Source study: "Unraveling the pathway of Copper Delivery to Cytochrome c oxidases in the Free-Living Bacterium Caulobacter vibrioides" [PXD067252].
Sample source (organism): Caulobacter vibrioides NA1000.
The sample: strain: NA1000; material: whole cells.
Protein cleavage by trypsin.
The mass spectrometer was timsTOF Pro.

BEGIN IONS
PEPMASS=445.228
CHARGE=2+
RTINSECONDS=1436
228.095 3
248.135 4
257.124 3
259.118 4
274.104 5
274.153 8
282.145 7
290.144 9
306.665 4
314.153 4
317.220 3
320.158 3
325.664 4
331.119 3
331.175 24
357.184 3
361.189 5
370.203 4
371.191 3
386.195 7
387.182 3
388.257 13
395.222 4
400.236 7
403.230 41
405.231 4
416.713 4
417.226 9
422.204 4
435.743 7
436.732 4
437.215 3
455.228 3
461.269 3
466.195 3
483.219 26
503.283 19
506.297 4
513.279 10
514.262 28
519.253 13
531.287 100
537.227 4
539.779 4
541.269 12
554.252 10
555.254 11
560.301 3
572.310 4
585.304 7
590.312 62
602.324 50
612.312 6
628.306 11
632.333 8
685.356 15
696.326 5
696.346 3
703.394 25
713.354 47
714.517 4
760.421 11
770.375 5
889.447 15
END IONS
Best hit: GFT[-18.0106]AQIDR
Confidence: probable
Matched intensity: 38% | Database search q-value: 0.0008 | Organism: Caulobacter vibrioides | Measured neutral mass: 888.441 Da | Order taken from the database: D7-R8
Peak annotations: 290.14 = y2 | 403.23 = y3 | 531.29 = y4 | 602.32 = y5 | 685.36 = y6 | 416.71 = y7^2+ | 386.20 = y3-NH3 | 513.28 = y4-H2O | 514.26 = y4-NH3 | 585.30 = y5-NH3 | 889.45 = prec